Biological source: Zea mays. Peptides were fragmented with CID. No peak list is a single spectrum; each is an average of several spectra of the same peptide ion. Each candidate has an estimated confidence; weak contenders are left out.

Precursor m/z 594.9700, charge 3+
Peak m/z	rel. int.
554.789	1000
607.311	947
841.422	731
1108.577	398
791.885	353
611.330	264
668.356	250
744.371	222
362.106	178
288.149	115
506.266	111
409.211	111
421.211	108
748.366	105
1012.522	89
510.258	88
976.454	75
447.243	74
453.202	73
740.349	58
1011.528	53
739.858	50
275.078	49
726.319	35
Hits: {"SISC[Carbamidomethyl]NLPGLPHPTFSR": "99%"}
Modifications: carbamidomethylation on C4; Formula: C78H123N23O23S; Calculated mass: 1781.8883 Da; Bond coverage: 11 of 15; Order not fixed by the main ion series: S1-I2, G8-L9, F14-R16
Peaks accounted for:
554.79 → y10++
607.31 → y5+
841.42 → y7+
1108.58 → y10+
791.89 → y14++
611.33 → y11++
668.36 → y12++
744.37 → y6+
362.11 → internal-SC[Carbamidomethyl]N
288.15 → b3+
506.27 → y9++
409.21 → y3+
421.21 → y7++
748.37 → y13++
510.26 → y4+
740.35 → y13-NH3++ iso1
1011.53 → y9+
739.86 → y13-NH3++
275.08 → internal-C[Carbamidomethyl]N